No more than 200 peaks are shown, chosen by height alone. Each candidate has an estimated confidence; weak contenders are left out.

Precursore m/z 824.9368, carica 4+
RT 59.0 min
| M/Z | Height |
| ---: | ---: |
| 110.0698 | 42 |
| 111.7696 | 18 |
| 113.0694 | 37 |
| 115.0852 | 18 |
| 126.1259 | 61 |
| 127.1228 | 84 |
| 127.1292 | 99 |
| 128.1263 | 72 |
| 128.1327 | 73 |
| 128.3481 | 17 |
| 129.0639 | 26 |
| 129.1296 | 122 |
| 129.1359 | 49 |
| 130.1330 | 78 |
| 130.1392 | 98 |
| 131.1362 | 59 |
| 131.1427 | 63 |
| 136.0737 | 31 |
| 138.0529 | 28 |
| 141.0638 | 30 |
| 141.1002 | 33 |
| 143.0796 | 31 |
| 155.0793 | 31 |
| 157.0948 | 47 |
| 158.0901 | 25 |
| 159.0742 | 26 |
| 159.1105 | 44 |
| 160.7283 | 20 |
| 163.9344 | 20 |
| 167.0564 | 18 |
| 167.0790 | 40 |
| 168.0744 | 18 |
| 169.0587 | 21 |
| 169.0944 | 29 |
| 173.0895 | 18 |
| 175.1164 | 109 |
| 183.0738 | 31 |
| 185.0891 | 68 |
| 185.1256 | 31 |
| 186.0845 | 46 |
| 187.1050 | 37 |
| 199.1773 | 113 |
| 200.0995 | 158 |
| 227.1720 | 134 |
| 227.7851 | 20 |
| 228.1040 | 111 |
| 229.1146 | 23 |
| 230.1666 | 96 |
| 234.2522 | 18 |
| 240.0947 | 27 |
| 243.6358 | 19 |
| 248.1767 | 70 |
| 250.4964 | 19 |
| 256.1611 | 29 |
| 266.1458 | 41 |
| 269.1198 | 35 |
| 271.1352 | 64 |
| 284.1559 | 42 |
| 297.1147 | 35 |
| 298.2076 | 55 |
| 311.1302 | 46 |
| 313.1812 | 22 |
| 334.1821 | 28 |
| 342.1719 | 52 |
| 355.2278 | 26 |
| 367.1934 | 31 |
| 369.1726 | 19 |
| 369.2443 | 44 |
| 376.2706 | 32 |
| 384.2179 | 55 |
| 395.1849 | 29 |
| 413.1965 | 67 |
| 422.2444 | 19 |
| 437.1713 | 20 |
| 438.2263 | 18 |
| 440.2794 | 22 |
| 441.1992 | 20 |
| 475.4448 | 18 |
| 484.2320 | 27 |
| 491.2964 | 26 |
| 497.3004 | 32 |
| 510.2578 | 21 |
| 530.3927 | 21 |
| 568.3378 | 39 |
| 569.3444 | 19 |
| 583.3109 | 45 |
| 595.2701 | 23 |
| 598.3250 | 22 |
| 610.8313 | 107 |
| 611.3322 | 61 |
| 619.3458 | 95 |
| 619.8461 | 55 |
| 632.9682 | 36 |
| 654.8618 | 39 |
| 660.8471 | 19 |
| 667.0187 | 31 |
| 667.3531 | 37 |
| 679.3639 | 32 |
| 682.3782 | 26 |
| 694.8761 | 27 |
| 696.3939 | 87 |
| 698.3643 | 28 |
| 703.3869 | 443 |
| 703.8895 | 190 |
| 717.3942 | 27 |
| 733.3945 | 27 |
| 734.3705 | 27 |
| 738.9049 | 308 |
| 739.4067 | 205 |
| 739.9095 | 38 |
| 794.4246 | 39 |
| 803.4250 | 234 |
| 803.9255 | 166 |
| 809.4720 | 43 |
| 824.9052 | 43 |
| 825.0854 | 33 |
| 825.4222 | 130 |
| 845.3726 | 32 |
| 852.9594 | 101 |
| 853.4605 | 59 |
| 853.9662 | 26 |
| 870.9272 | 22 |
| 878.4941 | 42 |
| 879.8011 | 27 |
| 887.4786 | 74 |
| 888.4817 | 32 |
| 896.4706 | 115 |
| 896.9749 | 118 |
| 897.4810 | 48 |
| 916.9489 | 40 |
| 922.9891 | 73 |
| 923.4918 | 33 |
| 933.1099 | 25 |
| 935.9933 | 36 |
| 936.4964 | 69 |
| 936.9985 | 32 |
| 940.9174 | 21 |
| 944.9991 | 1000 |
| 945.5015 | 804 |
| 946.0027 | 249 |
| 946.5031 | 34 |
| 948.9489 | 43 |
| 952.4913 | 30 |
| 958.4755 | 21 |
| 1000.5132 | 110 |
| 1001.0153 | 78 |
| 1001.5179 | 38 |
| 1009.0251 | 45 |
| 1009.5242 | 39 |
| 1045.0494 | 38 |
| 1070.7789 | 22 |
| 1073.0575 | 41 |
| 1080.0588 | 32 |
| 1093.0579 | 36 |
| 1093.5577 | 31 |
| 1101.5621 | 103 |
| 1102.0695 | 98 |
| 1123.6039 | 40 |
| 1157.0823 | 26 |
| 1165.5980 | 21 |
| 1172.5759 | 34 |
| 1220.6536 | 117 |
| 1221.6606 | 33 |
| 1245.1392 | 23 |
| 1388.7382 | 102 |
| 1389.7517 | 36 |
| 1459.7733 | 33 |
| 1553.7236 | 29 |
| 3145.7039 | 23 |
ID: ILAAQAQLSAQGGAQPSVEAPAPPRPTATQLTR
Confidence in the match: secure
Next best: none
Mass error: -13.8 ppm
Explained intensity: 79%
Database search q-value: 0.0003
Protein's organism: Mus musculus
Observed mass: 3295.718 Da
Residues whose order the peaks leave open: S9-A10, G13-A14, P23-R25, P26-T32
Peaks accounted for:
115.0852 AA-CO internal
126.1259 reporter
127.1228 reporter
127.1292 reporter
128.1263 reporter
128.1327 reporter
129.0639 GA internal
129.1296 reporter
129.1359 reporter
130.1330 reporter
130.1392 reporter
131.1362 reporter
131.1427 reporter
141.0638 SA-H2O internal
141.1002 AP-CO internal
143.0796 AA internal
155.0793 TA-H2O internal
157.0948 PS-CO internal
158.0901 y1-NH3+
159.0742 SA internal
159.1105 SV-CO internal
167.0790 PS-H2O internal
169.0944 AP internal
173.0895 TA internal
175.1164 y1+
185.0891 PS internal
185.1256 LA internal
186.0845 QG internal
187.1050 SV internal
199.1773 a2+
200.0995 AQ internal
227.1720 b2+
229.1146 VE internal
256.1611 LAA internal
266.1458 PAP internal
271.1352 AAQ internal
284.1559 PSV internal
298.2076 b3+
313.1812 AQL internal
342.1719 AAQA internal
369.1726 EAPA internal
369.2443 b4+
384.2179 LAAQ internal
413.1965 PSVE internal
422.2444 APPR internal
484.2320 PSVEA internal
497.3004 b5+
568.3378 b6+
569.3444 b6+ 13C
610.8313 y11-NH3++
611.3322 y11-NH3++ 13C
619.3458 y11++
619.8461 y11++ 13C
654.8618 y12++
679.3639 b7-NH3+
694.8761 y13-NH3++
696.3939 b7+
703.3869 y13++
703.8895 y13++ 13C
738.9049 y14++
739.4067 y14++ 13C
739.9095 y14++ 13C2
794.4246 y15-H2O++
803.4250 y15++
803.9255 y15++ 13C
809.4720 b8+
852.9594 y16++
853.4605 y16++ 13C
853.9662 y16++ 13C2
878.4941 b9-H2O+
887.4786 y8+
888.4817 y8+ 13C
896.4706 y17++
896.9749 y17++ 13C
897.4810 y17++ 13C2
935.9933 y18-H2O++
936.4964 y18-H2O++ 13C
936.9985 y18-H2O++ 13C2
944.9991 y18++
945.5015 y18++ 13C
946.0027 y18++ 13C2
946.5031 y18++ 13C3
1000.5132 y30+++
1009.0251 y19++
1009.5242 y19++ 13C
1073.0575 y21++
1093.0579 y22-NH3++
1093.5577 y22-NH3++ 13C
1101.5621 y22++
1102.0695 y22++ 13C
1123.6039 y10-NH3+
1157.0823 y23-NH3++
1165.5980 y23++
1220.6536 y11-NH3+
1221.6606 y11-NH3+ 13C
1245.1392 b26-H2O++
1388.7382 y13-NH3+
1389.7517 y13-NH3+ 13C
1459.7733 y14-NH3+

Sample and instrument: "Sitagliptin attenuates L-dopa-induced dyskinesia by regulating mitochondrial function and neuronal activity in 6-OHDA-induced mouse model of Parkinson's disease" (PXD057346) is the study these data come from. The sample under study is from Mus musculus. The study tests whether sitagliptin, an antidiabetic drug, reduces L-dopa-induced dyskinesia in a mouse model of Parkinson's disease made by unilateral 6-OHDA lesion. Lesioned mice received L-dopa with vehicle or with sitagliptin for 11 days, and striatal proteomes were compared by TMT 11-plex labelling with high-pH fractionation. Recorded for this sample: run type: fraction series; material: striatum; mixed conditions: vehicle + L-dopa and sitagliptin + L-dopa; fraction: fraction 09. Enzyme used for proteolysis: trypsin. Peptides were fragmented with HCD and the spectra were recorded on Orbitrap Exploris 240.